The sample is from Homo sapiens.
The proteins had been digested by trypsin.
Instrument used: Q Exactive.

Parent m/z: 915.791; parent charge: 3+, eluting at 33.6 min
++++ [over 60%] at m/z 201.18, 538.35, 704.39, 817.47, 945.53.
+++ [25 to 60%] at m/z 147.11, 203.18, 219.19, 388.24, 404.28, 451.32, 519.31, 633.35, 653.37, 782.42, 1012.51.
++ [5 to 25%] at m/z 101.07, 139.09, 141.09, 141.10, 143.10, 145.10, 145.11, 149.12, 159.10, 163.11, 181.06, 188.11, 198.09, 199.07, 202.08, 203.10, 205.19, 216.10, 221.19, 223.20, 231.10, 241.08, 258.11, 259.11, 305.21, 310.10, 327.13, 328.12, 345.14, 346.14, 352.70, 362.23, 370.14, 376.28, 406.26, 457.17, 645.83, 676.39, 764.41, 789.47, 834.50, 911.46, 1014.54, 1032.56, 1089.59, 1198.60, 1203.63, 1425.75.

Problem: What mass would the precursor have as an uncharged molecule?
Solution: 2744.351 Da, found by subtracting 1.00728 from the m/z and multiplying the difference by 3.

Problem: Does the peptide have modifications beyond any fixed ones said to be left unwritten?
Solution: Yes: an iTRAQ 8-plex tag on the N-terminus, deamidation on Q17 and an iTRAQ 8-plex tag on K20.

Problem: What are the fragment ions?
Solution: 451.32 = y1; 538.35 = y2; 653.37 = y3; 782.42 = y4; 911.46 = y5; 1012.51 = y6; 1198.60 = y8; 404.28 = b1; 519.31 = b2; 633.35 = b3; 704.39 = b4; 817.47 = b5; 945.53 = b6; 1032.56 = b7; 1089.59 = b8; 1203.63 = b9; 764.41 = y4-H2O; 376.28 = a1; 676.39 = a4; 789.47 = a5; 198.09 = int(QS-H2O); 202.08 = int(NS); 203.10 = int(TE-CO); 216.10 = int(QS); 231.10 = int(TE); 258.11 = int(QE); 327.13 = int(SQE-H2O); 345.14 = int(SQE); 346.14 = int(SGNS); 101.07 = Q immonium; 305.21 = cleaved tag

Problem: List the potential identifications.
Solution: (itraq8)-VDNALQSGNSQESVTEQ(deam)DSK(itraq8), 99%